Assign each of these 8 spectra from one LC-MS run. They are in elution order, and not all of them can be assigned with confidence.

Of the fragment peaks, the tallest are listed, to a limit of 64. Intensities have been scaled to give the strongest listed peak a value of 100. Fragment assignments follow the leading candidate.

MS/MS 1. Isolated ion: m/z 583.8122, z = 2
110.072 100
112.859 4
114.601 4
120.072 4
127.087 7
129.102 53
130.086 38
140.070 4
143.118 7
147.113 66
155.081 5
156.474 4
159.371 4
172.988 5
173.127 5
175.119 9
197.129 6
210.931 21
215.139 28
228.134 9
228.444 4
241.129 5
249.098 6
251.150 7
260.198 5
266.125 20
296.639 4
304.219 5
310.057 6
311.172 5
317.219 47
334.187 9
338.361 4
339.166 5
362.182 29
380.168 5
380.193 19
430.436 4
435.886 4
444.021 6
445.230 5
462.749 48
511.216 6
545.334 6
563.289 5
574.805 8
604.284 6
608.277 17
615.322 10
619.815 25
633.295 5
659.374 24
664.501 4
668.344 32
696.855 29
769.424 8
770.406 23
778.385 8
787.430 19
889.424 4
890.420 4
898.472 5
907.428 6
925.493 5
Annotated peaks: 147.113 = y1, 260.198 = y2, 317.219 = y3, 545.334 = y5, 659.374 = y6, 787.430 = y7, 462.749 = y8 2+, 380.193 = b3, 907.428 = b8, 129.102 = y1-H2O, 130.086 = y1-NH3, 769.424 = y7-H2O, 770.406 = y7-NH3, 362.182 = b3-H2O, 604.284 = b5-H2O, 889.424 = b8-H2O, 215.139 = a2, 574.805 = precursor-H2O 2+, 228.134 = int(NL), 251.150 = int(LH), 266.125 = int(HQ), 380.168 = int(HQN), 110.072 = imm. H, 890.420 = b8-H2O iso1
Best hit: ELHQNLDGLK
Chance of being right: 0.99
Also possible: -
Monoisotopic mass: 1165.6091 Da; Intensity explained: 65%; Bonds covered: 7 of 9; Source protein: Laminin subunit alpha-2 (LAMA2, P24043); Location: 2057-2066; Specificity: one end was not made by the enzyme

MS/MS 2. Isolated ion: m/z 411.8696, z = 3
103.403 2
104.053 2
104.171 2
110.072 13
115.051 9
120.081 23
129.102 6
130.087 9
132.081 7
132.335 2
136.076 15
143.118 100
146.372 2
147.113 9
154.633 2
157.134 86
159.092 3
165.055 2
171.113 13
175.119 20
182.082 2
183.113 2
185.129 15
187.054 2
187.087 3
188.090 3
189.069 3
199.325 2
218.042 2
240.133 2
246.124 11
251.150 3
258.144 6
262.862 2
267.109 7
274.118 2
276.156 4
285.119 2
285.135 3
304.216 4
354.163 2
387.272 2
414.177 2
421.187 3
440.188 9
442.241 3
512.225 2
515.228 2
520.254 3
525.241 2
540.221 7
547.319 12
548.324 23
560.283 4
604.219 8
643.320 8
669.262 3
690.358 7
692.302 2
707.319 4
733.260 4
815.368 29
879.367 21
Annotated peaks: 147.113 = y1, 276.156 = y2, 560.283 = y4, 707.319 = y5, 354.163 = y5 2+, 879.367 = y7, 440.188 = y7 2+, 525.241 = y9 2+, 185.129 = b2, 129.102 = y1-H2O, 130.087 = y1-NH3, 258.144 = y2-H2O, 643.320 = y5-CH4SO, 815.368 = y7-CH4SO, 157.134 = a2, 414.177 = int(FHE), 104.053 = imm. M, 110.072 = imm. H, 120.081 = imm. F
Best hit: AIGIGDM(ox)FHEK
Chance of being right: 0.99
Also possible: -
Monoisotopic mass: 1232.5860 Da; Intensity explained: 45%; Bonds covered: 6 of 10; Source protein: Collagen alpha-2(VI) chain (COL6A2, P12110); Location: 756-766; Specificity: one end was not made by the enzyme

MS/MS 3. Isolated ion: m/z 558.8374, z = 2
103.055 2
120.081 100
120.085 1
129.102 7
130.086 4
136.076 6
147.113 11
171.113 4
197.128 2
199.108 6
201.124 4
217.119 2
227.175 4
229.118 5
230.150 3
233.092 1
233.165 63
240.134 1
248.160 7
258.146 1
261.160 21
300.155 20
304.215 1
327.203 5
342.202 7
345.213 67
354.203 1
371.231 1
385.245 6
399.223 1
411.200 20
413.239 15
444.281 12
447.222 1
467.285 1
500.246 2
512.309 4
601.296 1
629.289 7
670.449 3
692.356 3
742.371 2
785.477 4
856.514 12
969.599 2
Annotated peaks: 147.113 = y1, 248.160 = y2, 345.213 = y3, 444.281 = y4, 670.449 = y6, 785.477 = y7, 856.514 = y8, 969.599 = y9, 261.160 = b2, 447.222 = b4, 129.102 = y1-H2O, 130.086 = y1-NH3, 230.150 = y2-H2O, 327.203 = y3-H2O, 233.165 = a2, 171.113 = int(PT-CO), 197.128 = int(VP), 199.108 = int(PT), 201.124 = int(DL-CO), 227.175 = int(LL), 229.118 = int(DL), 300.155 = int(LAD), 342.202 = int(DLL), 413.239 = int(LADL), 120.081 = imm. F
Best hit: FLADLLVPTK
Chance of being right: 0.99
Also possible: -
Monoisotopic mass: 1115.6590 Da; Intensity explained: 86%; Bonds covered: 8 of 9; Source protein: Glutathione S-transferase LANCL1 (LANCL1, O43813); Location: 382-391; Specificity: one end was not made by the enzyme

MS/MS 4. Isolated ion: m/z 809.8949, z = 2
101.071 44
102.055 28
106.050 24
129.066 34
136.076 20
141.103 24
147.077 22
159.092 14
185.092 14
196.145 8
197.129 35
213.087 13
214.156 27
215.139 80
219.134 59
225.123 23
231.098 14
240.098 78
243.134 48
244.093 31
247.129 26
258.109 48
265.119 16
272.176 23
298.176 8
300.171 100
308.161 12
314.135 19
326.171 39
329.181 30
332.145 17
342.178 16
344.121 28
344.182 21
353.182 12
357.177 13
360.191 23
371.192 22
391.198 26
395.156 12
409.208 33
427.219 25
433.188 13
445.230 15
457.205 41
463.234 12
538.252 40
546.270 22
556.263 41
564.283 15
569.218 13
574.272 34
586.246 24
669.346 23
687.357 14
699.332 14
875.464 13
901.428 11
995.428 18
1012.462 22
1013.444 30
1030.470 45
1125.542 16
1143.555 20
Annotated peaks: 106.050 = y1, 219.134 = y2, 243.134 = b2, 344.182 = b3, 445.230 = b4, 574.272 = b5, 687.357 = b6, 1030.470 = b9, 1143.555 = b10, 329.181 = y3-H2O, 225.123 = b2-H2O, 326.171 = b3-H2O, 427.219 = b4-H2O, 556.263 = b5-H2O, 669.346 = b6-H2O, 1012.462 = b9-H2O, 1013.444 = b9-NH3, 1125.542 = b10-H2O, 102.055 = a1, 215.139 = a2, 314.135 = int(TTE-H2O), 332.145 = int(TTE), 342.178 = int(NNI), 344.121 = int(DNN), 353.182 = int(IEQ-H2O), 357.177 = int(NIE), 371.192 = int(IEQ), 457.205 = int(IDNN), 101.071 = imm. Q
Best hit: ELTTEIDNNIEQIS
Chance of being right: 0.99
Also possible: -
Monoisotopic mass: 1617.7734 Da; Intensity explained: 50%; Bonds covered: 9 of 13; Source protein: Keratin, type I cytoskeletal 10 (KRT10, P13645); Location: 346-359; Specificity: one end was not made by the enzyme

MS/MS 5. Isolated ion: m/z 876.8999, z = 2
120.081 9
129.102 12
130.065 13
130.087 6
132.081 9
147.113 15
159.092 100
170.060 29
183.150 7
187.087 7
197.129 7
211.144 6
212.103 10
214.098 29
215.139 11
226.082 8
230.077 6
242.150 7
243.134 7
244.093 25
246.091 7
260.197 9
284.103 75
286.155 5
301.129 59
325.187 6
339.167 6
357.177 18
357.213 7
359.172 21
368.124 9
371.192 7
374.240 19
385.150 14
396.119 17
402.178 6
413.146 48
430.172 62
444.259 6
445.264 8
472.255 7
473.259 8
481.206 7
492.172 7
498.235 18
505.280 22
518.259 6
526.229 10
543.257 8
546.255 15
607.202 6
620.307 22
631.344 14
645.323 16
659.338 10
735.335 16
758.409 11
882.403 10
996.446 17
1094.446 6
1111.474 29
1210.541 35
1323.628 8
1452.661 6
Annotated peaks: 147.113 = y1, 260.197 = y2, 374.240 = y3, 505.280 = y4, 620.307 = y5, 735.335 = y6, 882.403 = y7, 996.446 = y8, 1111.474 = y9, 1210.541 = y10, 1323.628 = y11, 1452.661 = y12, 301.129 = b2, 430.172 = b3, 543.257 = b4, 129.102 = y1-H2O, 130.087 = y1-NH3, 357.213 = y3-NH3, 1094.446 = y9-NH3, 284.103 = b2-NH3, 413.146 = b3-NH3, 526.229 = b4-NH3, 402.178 = a3, 215.139 = int(EI-CO), 226.082 = int(NE-H2O), 230.077 = int(DN), 243.134 = int(EI), 244.093 = int(NE), 246.091 = int(MN), 339.167 = int(NEI-H2O), 357.177 = int(NEI), 492.172 = int(DNFD), 120.081 = imm. F, 159.092 = imm. W
Best hit: WNEIVDNFDDMNLK
Chance of being right: 0.99
Also possible: -
Monoisotopic mass: 1751.7825 Da; Intensity explained: 68%; Bonds covered: 12 of 13; Source protein: Eukaryotic initiation factor 4A-II (EIF4A2, Q14240); Location: 28-41; Specificity: one end was not made by the enzyme

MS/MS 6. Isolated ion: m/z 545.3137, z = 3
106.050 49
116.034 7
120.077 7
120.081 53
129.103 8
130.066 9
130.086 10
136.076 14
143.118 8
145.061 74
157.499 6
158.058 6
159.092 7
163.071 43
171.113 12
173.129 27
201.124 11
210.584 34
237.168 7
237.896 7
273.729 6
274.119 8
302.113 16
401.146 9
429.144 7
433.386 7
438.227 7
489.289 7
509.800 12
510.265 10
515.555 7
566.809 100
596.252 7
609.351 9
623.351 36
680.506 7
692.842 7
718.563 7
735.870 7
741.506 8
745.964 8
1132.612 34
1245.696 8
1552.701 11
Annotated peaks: 106.050 = y1, 163.071 = y2, 201.124 = b2, 1132.612 = b10, 566.809 = b10 2+, 1245.696 = b11, 623.351 = b11 2+, 145.061 = y2-H2O, 173.129 = a2, 143.118 = int(LG-CO), 171.113 = int(LG)
Best hit: LSLHRPALEDLLLGS
Chance of being right: 0.85
Also possible: anything else - 0.15
Monoisotopic mass: 1632.9199 Da; Intensity explained: 54%; Bonds covered: 5 of 14; Specificity: one end was not made by the enzyme

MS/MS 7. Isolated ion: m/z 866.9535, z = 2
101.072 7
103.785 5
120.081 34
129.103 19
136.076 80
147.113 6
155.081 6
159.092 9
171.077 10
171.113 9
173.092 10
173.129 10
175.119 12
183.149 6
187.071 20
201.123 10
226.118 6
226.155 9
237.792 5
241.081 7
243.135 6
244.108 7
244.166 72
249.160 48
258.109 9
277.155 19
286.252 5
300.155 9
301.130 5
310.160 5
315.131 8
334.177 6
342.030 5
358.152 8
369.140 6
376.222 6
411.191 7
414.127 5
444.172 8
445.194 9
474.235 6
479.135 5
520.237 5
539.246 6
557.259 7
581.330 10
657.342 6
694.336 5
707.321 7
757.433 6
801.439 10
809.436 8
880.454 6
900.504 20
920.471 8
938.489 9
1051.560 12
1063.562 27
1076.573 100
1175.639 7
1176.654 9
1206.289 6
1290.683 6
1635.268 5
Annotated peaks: 147.113 = y1, 244.166 = y2, 801.439 = y7, 900.504 = y8, 1063.562 = y9, 1176.654 = y10, 171.113 = b2, 300.155 = b3, 557.259 = b5, 129.103 = y1-H2O, 226.155 = y2-H2O, 411.191 = b4-NH3, 539.246 = b5-H2O, 315.131 = int(GEQ), 376.222 = int(LYV), 444.172 = int(GEQE), 445.194 = int(ISDE), 101.072 = imm. Q, 136.076 = imm. Y
Best hit: IGEQELYVISDEIPK
Chance of being right: 0.99
Also possible: -
Monoisotopic mass: 1731.8931 Da; Intensity explained: 39%; Bonds covered: 8 of 14; Source protein: Spectrin beta chain, erythrocytic (SPTB, P11277); Location: 1600-1614; Specificity: one end was not made by the enzyme

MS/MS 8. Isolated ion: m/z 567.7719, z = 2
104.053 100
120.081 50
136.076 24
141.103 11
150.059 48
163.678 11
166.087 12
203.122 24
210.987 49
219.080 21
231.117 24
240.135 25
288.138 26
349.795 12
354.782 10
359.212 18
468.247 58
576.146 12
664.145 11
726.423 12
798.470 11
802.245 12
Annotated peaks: 150.059 = y1, 231.117 = b2, 288.138 = b3, 203.122 = a2, 240.135 = int(PAA), 468.247 = int(PAALD), 104.053 = imm. M
Best hit: MVGVPAALDMM
Chance of being right: 0.60
Also possible: anything else - 0.40

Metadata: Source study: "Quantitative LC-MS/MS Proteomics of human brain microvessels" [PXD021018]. Organism(s): Homo sapiens. The protein sample was treated with trypsin for digestion. MS/MS on Q Exactive HF, fragmentation by HCD.